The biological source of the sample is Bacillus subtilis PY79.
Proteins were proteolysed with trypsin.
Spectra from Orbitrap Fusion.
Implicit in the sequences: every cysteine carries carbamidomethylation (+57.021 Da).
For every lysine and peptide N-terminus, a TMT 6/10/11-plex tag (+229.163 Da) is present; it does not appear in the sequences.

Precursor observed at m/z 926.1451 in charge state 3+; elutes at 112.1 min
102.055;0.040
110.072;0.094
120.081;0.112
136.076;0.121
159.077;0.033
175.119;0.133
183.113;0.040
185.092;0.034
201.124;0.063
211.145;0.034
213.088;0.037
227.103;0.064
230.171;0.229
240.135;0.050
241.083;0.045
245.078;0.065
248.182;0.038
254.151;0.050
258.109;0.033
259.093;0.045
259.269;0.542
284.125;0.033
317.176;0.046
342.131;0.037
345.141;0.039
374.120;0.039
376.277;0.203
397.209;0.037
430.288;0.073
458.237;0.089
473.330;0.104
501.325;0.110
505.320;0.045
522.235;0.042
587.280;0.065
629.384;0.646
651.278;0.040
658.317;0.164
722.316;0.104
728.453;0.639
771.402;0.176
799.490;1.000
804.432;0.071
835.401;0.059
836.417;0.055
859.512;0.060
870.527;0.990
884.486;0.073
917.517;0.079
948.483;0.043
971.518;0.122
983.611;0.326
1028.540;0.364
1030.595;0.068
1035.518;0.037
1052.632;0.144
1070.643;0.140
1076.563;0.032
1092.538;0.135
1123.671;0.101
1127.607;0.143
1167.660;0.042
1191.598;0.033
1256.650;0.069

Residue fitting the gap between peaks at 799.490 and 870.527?
The gap amounts to 71.037; the matching residue is alanine (A) at residue mass 71.037.

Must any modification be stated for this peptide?
Yes, the peptide bears oxidation on M23.

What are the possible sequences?
SIAQVAAISAADEEVGSLIAEAM(+15.99)ER
Reliability: 0.99

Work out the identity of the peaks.
799.490 = b6; 870.527 = b7; 629.384 = b4; 728.453 = b5; 1028.540 = y10-CH4SO; 983.611 = b8; 230.171 = tag ion; 771.402 = y7-CH4SO; 658.317 = y6-CH4SO; 1052.632 = b9-H2O; 1127.607 = y11-CH4SO; 1070.643 = b9; 1092.538 = y10; 175.119 = y1; 971.518 = y9-CH4SO; 501.325 = b3; 722.316 = y6; 473.330 = a3; 1123.671 = b10-H2O; 458.237 = y4-CH4SO; 884.486 = y8-CH4SO; 430.288 = b2; 1256.650 = y12-CH4SO; 245.078 = internal DE; 587.280 = y5-CH4SO; 201.124 = internal IS; 835.401 = y7; 259.093 = internal EE; 241.083 = internal EE-H2O; 948.483 = y8; 522.235 = y4; 102.055 = immonium E; 651.278 = y5; 183.113 = internal IS-H2O; 345.141 = internal SAAD; 374.120 = internal DEE; 1035.518 = y9; 258.109 = internal AAD; 1191.598 = y11; 159.077 = internal SA

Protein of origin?
Chaperonin GroEL (groEL, P28598), residues 142 to 166; the same sequence is also encoded elsewhere (other genes: 1).